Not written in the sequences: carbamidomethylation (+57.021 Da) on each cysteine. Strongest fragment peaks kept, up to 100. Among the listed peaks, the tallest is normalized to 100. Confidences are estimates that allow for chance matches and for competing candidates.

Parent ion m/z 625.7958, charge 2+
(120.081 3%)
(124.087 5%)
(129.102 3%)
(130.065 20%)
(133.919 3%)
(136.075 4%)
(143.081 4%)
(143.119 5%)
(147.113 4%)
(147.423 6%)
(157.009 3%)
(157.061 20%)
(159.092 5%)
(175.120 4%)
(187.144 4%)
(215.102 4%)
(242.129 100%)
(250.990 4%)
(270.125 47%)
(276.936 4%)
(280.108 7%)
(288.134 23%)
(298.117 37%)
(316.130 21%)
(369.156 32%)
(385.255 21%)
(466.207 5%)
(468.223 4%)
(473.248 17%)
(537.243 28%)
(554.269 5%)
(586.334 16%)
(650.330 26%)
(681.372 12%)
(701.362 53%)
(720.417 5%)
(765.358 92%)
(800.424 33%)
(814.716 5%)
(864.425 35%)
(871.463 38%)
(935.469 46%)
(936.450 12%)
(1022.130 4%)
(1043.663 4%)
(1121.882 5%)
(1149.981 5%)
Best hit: EWAVDLAM[+15.9949]SGR
P(correct): 99%
Modified residues: oxidation on M8
Molecular formula: C53H83N15O18S
From protein: Gem-associated protein 5-like (LOC113507272, A0A7E5WYK4)
Position in protein: 1155-1165
Organism: Trichoplusia ni
Observed mass: 1249.577 Da
Order not shown by the fragments: E1-W2, M8-G10
Fragment annotation: 159.092 -> W immonium; 175.120 -> y1; 215.102 -> int(VD); 288.134 -> a2; 298.117 -> b2-H2O; 316.130 -> b2; 369.156 -> b3-H2O; 466.207 -> y4; 468.223 -> b4-H2O; 473.248 -> y5-CH4SO; 537.243 -> y5; 586.334 -> y6-CH4SO; 650.330 -> y6; 701.362 -> y7-CH4SO; 765.358 -> y7; 800.424 -> y8-CH4SO; 864.425 -> y8; 871.463 -> y9-CH4SO; 935.469 -> y9

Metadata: Species listed for the study: Spodoptera frugiperda and Trichoplusia ni. Conditions of this sample: strain: High Five; material: cells; extract: tryptic peptides, high pH reversed-phase prefractionated; method: MaxQuant Andromeda peak list, HCD FTMS. Protein digestion was performed with trypsin. Peaks come from MaxQuant's processed lists, in which most multiply charged fragments are given as 1+.